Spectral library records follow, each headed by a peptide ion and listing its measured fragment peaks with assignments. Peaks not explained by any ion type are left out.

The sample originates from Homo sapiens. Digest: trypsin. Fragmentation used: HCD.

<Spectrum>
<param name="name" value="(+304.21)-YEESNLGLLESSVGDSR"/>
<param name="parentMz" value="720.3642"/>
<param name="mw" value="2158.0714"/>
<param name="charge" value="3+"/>
<productMz>136.08 143.12 158.09 171.11 175.12 202.08 215.14 228.13 243.13 244.14 245.12 262.15 305.21 417.17 434.20 468.28 533.27 597.32 620.30 698.37 707.33 726.36 795.38 813.39 818.36 836.37 899.44 909.43 927.44 949.46 1012.53 1040.52 1062.54 1080.52 1097.54 1119.56 1210.63</productMz>
<intensity>6 6 5 5 16 9 7 5 10 5 7 98 9 5 17 26 13 34 20 5 64 38 23 26 13 66 11 20 100 50 5 16 11 9 58 31 10</intensity>
<ann>"imm(Y)" "int. LG-CO" "y1-NH3+" "int. LG" "y1+" "int. SN" "int. LE-CO" "int. NL" "int. LE" "y2-H2O+" "y2-NH3+" "y2+" "tag ion" "y4-NH3+" "y4+" "b1+" "y5+" "b2+" "y6+" "a3+" "y7+" "b3+" "b4-H2O+" "b4+" "y8-H2O+" "y8+" "a5+" "b5-H2O+" "b5+" "y9+" "a6+" "b6+" "y10+" "b7-NH3+" "b7+" "y11+" "b8+"</ann>
</Spectrum>
Est. probability: 99%

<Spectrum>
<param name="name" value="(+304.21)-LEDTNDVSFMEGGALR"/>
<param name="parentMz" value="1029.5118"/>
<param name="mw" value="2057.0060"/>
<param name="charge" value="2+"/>
<productMz>120.08 158.09 175.12 271.18 305.22 390.30 418.30 473.28 547.34 662.37 877.46 967.46 968.47 992.49 1021.00 1066.53 1091.56 1178.58 1396.66</productMz>
<intensity>30 15 100 21 54 38 57 100 28 63 18 27 31 43 15 94 20 17 33</intensity>
<ann>"imm(F)" "y1-NH3+" "y1+" "y2-NH3+" "tag ion" "a1+" "b1+" "y5+" "b2+" "b3+" "b5+" "y9+" "y9+ M+1" "b6+" "prec-NH3++" "y10+" "b7+" "b8+" "y13+"</ann>
</Spectrum>
Est. probability: 99%